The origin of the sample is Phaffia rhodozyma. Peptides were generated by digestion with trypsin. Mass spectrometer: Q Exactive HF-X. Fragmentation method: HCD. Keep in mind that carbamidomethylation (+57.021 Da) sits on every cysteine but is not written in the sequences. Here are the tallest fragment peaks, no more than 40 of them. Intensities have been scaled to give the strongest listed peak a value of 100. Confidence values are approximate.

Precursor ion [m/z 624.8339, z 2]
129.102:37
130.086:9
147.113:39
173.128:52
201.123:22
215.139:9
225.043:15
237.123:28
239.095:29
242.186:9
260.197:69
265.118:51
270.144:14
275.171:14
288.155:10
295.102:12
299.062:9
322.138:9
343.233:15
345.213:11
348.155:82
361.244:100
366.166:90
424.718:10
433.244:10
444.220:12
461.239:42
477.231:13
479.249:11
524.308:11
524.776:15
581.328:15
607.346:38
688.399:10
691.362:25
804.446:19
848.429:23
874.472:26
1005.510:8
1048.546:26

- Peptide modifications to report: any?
  No reportable modification.

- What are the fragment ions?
  147.11 [y1] | 345.21 [y3] | 688.40 [y7] | 848.43 [y8] | 424.72 [y8²⁺] | 1048.55 [y10] | 524.78 [y10²⁺] | 201.12 [b2] | 288.16 [b3] | 129.10 [y1-H2O] | 130.09 [y1-NH3] | 270.14 [b3-H2O] | 444.22 [b9-NH3²⁺] | 173.13 [a2]

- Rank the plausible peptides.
  * TVSICASGKPTK, 99%

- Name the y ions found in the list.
  y1, y3, y7, y8 and y10.